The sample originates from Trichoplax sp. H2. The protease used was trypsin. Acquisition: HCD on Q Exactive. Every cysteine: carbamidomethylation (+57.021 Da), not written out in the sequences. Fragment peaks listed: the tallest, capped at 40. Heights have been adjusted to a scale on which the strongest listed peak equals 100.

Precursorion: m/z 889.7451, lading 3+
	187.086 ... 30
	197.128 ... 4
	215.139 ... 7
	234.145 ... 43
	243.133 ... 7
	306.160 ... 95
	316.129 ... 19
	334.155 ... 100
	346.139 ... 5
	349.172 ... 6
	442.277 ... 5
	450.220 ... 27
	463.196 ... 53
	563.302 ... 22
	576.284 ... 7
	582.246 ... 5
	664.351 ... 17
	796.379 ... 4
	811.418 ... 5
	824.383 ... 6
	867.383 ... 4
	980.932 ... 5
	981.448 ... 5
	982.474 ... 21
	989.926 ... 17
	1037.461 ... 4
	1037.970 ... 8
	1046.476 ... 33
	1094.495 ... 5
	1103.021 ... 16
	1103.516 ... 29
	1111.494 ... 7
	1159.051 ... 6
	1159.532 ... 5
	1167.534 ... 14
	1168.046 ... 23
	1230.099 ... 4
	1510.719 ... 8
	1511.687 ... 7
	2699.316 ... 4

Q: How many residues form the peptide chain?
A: It has 23 residues.

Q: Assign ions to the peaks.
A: 197.128 (internal-TL-H2O); 215.139 (internal-TL); 234.145 (y2); 243.133 (internal-EI); 306.160 (a2); 316.129 (internal-WE); 334.155 (b2); 349.172 (y3); 450.220 (y4); 463.196 (b3); 563.302 (y5); 576.284 (b4); 664.351 (y6); 811.418 (y7); 824.383 (y15^2); 980.932 (y18-H2O^2); 982.474 (y9); 989.926 (y18^2); 1037.461 (y19-H2O^2); 1037.970 (y19-NH3^2); 1046.476 (y19^2); 1094.495 (y10-NH3); 1103.021 (y20^2); 1103.516 (y20^2 M+1); 1167.534 (y21^2); 1168.046 (y21^2 M+1)

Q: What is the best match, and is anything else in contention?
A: FWEIISDEHGLDNEGNFTLTDSK
Reliability: firm